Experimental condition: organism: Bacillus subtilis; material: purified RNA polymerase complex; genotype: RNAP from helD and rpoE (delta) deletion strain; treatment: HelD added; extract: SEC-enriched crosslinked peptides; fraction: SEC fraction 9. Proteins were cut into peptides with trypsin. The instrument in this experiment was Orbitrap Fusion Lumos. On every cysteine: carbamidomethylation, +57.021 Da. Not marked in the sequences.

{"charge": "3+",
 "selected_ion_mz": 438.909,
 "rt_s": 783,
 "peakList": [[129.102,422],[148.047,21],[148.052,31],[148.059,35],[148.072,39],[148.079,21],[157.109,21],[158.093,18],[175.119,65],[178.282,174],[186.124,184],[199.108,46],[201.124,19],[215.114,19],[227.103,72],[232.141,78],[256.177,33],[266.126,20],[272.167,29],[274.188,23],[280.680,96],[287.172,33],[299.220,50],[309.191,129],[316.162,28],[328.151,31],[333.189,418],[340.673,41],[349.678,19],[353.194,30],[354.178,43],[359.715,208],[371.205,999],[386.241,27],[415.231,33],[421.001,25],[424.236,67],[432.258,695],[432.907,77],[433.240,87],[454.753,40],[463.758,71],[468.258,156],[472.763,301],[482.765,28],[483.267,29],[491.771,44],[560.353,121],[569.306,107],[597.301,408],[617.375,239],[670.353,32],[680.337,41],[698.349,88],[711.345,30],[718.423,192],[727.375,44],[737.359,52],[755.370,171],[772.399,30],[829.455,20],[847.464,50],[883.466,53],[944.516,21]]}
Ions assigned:
ion	m/z
y1	175.119
y2	232.141
y3	333.189
y4	432.258
y5	560.353
y5++	280.680
y6	617.375
y6++	309.191
y7	718.423
y7++	359.715
y8	847.464
y8++	424.236
y9	944.516
y9++	472.763
b2	256.177
b3	371.205
b4	468.258
b5	597.301
b6	698.349
b6++	349.678
b7	755.370
b8	883.466
b9++	491.771
y1-H2O	157.109
y1-NH3	158.093
y2-NH3	215.114
y3-NH3	316.162
y4-NH3	415.231
y5-NH3++	272.167
y8-H2O	829.455
y9-H2O++	463.758
b3-H2O	353.194
b3-NH3	354.178
b6-H2O	680.337
b6-H2O++	340.673
b7-H2O	737.359
b9-H2O++	482.765
a5	569.306
a6	670.353
a7	727.375
precursor-H2O+++	432.907
int GK	186.124
int PE-CO	199.108
int VT	201.124
int PE	227.103
int TGK	287.172
int PET	328.151
int TGKV	386.241
precursor-H2O+++ isotope	433.240
b9-H2O++ isotope	483.267
Interpretation: RVDPETGKVTGR
Conf.: 99%
Not ruled out: n/a
Explained intensity: 86% | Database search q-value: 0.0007 | Observed mass: 1313.705 Da | Order not shown by the fragments: R1-V2